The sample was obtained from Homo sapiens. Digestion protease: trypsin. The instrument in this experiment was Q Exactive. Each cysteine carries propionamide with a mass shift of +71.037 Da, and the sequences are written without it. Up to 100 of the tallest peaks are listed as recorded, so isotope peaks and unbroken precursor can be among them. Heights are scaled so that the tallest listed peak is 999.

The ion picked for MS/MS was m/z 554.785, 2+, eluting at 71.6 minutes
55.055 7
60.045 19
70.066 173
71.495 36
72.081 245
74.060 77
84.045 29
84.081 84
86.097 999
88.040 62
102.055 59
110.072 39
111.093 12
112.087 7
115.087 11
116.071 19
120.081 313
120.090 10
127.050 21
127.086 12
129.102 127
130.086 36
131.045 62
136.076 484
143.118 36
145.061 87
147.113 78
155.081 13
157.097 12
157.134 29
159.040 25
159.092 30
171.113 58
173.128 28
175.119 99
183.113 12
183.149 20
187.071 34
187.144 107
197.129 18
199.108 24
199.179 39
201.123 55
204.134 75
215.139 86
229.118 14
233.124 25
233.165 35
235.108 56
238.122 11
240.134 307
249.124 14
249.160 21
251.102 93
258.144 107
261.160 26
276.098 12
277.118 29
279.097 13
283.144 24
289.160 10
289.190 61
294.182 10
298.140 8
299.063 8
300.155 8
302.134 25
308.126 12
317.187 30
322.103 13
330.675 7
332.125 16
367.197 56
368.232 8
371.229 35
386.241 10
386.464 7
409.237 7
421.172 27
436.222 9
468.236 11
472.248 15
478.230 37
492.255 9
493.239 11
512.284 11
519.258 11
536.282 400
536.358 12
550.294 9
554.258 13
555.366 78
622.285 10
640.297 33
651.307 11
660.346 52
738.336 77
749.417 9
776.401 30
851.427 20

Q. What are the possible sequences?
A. (carb)-TLLSDPTYR (strong, 90%)

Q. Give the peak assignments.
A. 60.045 [immonium S]; 70.066 [immonium P]; 74.060 [immonium T]; 86.097 [immonium L/I]; 88.040 [immonium D]; 112.087 [immonium R-NH3]; 136.076 [immonium Y]; 145.061 [b1]; 171.113 [int. PT-CO]; 173.128 [int. LS-CO]; 175.119 [y1]; 183.113 [int. LS-H2O]; 199.108 [int. PT]; 201.123 [int. LS]; 240.134 [b2-H2O]; 258.144 [b2]; 371.229 [b3]; 519.258 [y4-NH3]; 536.282 [y4]; 651.307 [y5]; 738.336 [y6]; 851.427 [y7]

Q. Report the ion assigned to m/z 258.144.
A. Peak m/z 258.144 -> b2: the first 2 residues (TL), charge 1+.

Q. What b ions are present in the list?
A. b1, b2 and b3.

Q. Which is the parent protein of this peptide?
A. Stress-induced-phosphoprotein 1 (STIP1, P31948), residues 145 to 153.

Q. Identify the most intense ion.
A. Ion: immonium L/I. m/z: 86.097. Corresponds to the immonium ion of leucine or isoleucine.